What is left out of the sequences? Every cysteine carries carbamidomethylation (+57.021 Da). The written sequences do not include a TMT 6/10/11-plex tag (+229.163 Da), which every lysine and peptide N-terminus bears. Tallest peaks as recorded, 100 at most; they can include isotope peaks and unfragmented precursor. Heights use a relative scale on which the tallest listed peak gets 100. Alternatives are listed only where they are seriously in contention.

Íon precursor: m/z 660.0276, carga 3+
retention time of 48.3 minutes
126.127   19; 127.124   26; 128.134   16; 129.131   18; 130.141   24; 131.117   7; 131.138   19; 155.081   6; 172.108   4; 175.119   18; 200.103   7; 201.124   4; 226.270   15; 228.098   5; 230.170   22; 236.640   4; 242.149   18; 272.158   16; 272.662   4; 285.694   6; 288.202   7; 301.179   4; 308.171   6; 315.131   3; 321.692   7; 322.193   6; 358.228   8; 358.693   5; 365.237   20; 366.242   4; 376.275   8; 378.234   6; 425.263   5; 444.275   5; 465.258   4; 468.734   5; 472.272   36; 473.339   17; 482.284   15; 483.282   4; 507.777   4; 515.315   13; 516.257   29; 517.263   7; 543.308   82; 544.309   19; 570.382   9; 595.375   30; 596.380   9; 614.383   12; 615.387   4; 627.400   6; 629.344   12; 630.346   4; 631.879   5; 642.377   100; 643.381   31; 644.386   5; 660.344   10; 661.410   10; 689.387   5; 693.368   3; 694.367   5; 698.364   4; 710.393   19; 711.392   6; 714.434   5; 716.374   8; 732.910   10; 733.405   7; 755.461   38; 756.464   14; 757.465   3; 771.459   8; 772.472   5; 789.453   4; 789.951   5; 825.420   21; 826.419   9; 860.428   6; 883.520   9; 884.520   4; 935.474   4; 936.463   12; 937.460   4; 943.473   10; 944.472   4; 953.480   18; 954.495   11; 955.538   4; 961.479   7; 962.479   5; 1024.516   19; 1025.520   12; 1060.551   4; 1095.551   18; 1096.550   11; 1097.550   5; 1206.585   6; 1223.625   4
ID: QNAVLQAAQDDLGHLR 99%
Mods: only the fixed ones
Formula: C81[13C]4H141N26[15N]O27
Calculated mass: 1977.0595 Da
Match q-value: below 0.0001
Source protein: Rab GTPase-binding effector protein 1 (RABEP1, Q15276)
Residues: 60-75
Protein's organism: Homo sapiens
Precursor neutral mass: 1977.061 Da
Assignments: tag reporter (126.127), tag reporter (127.124), tag reporter (128.134), tag reporter (129.131), tag reporter (130.141), tag reporter (131.138), int(QA-CO) (172.108), y1 (175.119), int(QA) (200.103), cleaved tag (230.170), int(LQ) (242.149), y2 (288.202), int(LGH) (308.171), int(AQD) (315.131), b1 (358.228), y3 (425.263), a2 (444.275), y4-NH3 (465.258), y8-NH3++ (468.734), b2 (472.272), y4 (482.284), y4 13C (483.282), a3 (515.315), b3 (543.308), b3 13C (544.309), a4 (614.383), a4 13C (615.387), b4 (642.377), b4 13C (643.381), b4 13C2 (644.386), y6-NH3 (693.368), y6 (710.393), y6 13C (711.392), b5 (755.461), b5 13C (756.464), b5 13C2 (757.465), y7 (825.420), y7 13C (826.419), b6 (883.520), b6 13C (884.520), y8-H2O (935.474), y8 (953.480), y9 (1024.516), y9 13C (1025.520), y10 (1095.551), y10 13C (1096.550), y10 13C2 (1097.550), y11-NH3 (1206.585)

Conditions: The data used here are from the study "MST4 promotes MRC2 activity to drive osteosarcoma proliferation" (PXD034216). Species: Homo sapiens. The protein sample was treated with trypsin for digestion. Fragmentation by HCD; spectra measured on Orbitrap Fusion.